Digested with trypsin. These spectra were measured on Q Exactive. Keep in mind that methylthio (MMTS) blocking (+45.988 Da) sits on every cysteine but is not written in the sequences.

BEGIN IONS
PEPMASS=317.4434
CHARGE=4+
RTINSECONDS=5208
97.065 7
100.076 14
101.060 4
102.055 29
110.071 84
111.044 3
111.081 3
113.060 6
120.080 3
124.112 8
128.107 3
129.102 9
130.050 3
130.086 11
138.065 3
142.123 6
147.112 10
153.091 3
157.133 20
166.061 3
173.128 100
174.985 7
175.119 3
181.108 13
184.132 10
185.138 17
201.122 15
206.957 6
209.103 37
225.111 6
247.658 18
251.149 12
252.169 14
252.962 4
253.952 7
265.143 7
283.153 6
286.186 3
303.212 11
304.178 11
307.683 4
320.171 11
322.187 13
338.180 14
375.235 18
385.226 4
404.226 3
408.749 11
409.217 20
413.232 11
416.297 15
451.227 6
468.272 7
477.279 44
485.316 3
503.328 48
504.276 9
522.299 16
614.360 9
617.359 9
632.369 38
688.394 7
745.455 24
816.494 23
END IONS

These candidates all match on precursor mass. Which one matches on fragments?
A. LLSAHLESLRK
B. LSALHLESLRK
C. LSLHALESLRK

Which one? C, LSLHALESLRK. Per candidate, the matched b and y ions number 10 for A, 10 for B and 13 for C.

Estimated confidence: almost certain, 99%
Fragment matches: {"y(1)": 147.112, "y(2)": 303.212, "y(3)": 416.297, "y(4)": 503.328, "y(4)^2+": 252.169, "y(5)": 632.369, "y(6)": 745.455, "y(7)": 816.494, "y(7)^2+": 408.749, "y(8)^2+": 477.279, "y(10)^3+": 385.226, "b(2)": 201.122, "b(5)": 522.299, "y(1)-H2O": 129.102, "y(1)-NH3": 130.086, "y(2)-NH3": 286.186, "y(4)-H2O": 485.316, "y(5)-H2O": 614.360, "y(5)-H2O^2+": 307.683, "y(8)-H2O^2+": 468.272, "a(2)": 173.128, "internal-HA-CO": 181.108, "internal-HA": 209.103, "internal-LH": 251.149, "internal-SLH-H2O": 320.171, "internal-LHA": 322.187, "internal-SLH": 338.180, "internal-SLHA": 409.217, "internal-HALE": 451.227, "E immonium": 102.055, "H immonium": 110.071}